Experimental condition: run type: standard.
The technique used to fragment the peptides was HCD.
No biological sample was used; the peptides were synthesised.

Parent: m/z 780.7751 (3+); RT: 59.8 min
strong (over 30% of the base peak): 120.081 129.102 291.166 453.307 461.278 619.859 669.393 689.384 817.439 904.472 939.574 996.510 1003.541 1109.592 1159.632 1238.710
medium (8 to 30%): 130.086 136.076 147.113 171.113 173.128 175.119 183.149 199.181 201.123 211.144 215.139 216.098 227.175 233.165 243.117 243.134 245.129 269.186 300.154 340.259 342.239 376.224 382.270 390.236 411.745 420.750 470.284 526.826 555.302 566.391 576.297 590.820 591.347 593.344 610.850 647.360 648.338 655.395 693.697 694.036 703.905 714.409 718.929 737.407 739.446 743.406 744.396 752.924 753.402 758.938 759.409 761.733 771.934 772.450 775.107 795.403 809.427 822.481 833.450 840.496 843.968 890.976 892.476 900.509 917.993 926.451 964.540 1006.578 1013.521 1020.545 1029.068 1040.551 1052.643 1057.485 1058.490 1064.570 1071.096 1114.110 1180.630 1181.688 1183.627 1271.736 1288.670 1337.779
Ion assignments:
147.113: y1 +K
291.166: y3 +GS
390.236: y4 +V
576.297: y6 +DA
689.384: y7 +I
817.439: y8 +Q
904.472: y9 +S
1003.541: y10 +V
1159.632: y12 +GV
1288.670: y13 +E
739.446: b6
840.496: b7 +T
420.750: b7²⁺
470.284: b8²⁺ +V
1052.643: b9 +L
526.826: b9²⁺
1181.688: b10 +E
591.347: b10²⁺
1238.710: b11 +G
619.859: b11²⁺
1337.779: b12 +V
669.393: b12²⁺
718.929: b13²⁺ +V
129.102: y1-H2O
130.086: y1-NH3
120.081: b2-NH3²⁺
822.481: b7-H2O
411.745: b7-H2O²⁺
610.850: b11-H2O²⁺
775.107: p-NH3³⁺
171.113: int AV
173.128: int TV-CO
201.123: int TV
215.139: int LE-CO
216.098: int SQ
243.134: int LE
300.154: int LEG
Interpretation: RVLQLETVLEGVVSQIDAVGSK - 0.99
Mods: none; Molecular formula: C102H178N28O34; Cleavages seen: 14 of 21; Precursor neutral mass: 2339.303 Da